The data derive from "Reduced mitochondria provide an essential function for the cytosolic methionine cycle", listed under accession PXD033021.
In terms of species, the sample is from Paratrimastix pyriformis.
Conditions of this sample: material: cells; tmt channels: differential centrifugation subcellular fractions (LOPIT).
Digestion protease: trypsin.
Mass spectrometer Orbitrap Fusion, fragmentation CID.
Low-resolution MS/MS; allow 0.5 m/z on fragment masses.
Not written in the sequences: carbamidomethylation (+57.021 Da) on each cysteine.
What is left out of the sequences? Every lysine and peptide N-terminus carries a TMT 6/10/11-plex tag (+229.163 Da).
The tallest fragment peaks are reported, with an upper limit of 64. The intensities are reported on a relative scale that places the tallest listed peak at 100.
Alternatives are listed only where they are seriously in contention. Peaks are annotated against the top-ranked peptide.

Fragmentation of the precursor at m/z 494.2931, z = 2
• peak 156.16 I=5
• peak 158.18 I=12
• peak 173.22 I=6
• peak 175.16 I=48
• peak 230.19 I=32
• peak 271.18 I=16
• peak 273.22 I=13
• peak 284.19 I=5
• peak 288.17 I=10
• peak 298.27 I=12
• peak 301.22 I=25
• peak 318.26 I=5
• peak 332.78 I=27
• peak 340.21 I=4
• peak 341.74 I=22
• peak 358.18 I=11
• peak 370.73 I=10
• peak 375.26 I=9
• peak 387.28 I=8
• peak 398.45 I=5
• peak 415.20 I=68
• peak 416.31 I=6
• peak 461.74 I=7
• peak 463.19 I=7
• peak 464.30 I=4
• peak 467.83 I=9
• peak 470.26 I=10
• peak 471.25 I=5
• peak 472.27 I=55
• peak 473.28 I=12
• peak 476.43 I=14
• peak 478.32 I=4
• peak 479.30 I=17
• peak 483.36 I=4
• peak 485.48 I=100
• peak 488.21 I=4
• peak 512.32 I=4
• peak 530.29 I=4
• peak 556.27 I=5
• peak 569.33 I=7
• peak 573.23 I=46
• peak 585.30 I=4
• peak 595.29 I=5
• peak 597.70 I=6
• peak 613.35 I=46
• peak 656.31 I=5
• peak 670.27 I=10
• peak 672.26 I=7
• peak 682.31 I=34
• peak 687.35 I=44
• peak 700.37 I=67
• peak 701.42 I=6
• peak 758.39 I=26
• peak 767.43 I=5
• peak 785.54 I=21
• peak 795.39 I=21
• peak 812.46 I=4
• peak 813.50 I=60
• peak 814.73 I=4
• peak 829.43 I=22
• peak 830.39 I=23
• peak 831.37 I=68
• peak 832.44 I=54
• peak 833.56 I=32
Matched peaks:
175.16 → y1
288.17 → y2
375.26 → y3
476.43 → y4
573.23 → y5
687.35 → y6
301.22 → b1
415.20 → b2
512.32 → b3
613.35 → b4
700.37 → b5
813.50 → b6
158.18 → y1-NH3
271.18 → y2-NH3
358.18 → y3-NH3
556.27 → y5-NH3
670.27 → y6-NH3
595.29 → b4-H2O
795.39 → b6-H2O
273.22 → a1
387.28 → a2
485.48 → precursor-H2O 2+
416.31 → b2 iso1
701.42 → b5 iso1
Hits:
1. ANPTSLR: firm, 99%
PTMs: only the fixed ones
Calculated mass: 986.5712 Da
Precursor mass error: +0.5 ppm
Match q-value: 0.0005
Source protein: RanBD1 domain-containing protein (PAPYR_7773, A0ABQ8UEI1)
Neutral mass: 986.572 Da
Residues the ladder does not order: none